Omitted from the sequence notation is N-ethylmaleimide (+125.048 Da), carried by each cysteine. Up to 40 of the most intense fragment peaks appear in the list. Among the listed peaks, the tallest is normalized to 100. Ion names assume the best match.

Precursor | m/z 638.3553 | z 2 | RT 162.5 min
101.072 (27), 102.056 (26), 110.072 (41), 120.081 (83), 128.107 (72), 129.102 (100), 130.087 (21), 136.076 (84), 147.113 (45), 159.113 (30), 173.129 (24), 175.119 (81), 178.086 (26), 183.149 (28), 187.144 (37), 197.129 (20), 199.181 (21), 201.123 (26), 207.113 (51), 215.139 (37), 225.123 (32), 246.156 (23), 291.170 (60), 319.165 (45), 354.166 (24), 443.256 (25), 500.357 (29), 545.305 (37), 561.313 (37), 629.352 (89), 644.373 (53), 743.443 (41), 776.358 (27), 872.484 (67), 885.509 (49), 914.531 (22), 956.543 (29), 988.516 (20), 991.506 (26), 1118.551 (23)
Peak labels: y_1 +R at 175.12; y_4 +LVL at 500.36; y_8 at 914.53; b_6 at 776.36; b_8 +LV at 988.52; a_1 at 178.09; parent-H2O++ at 629.35; Imm-E at 102.06; Imm-Y at 136.08
Proposed sequence: (ac)-YREGLDLVLR
Est. probability: 30%

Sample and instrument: The sample was obtained from Drosophila melanogaster. Protease used: trypsin. Spectra were recorded on Q Exactive Plus using HCD fragmentation.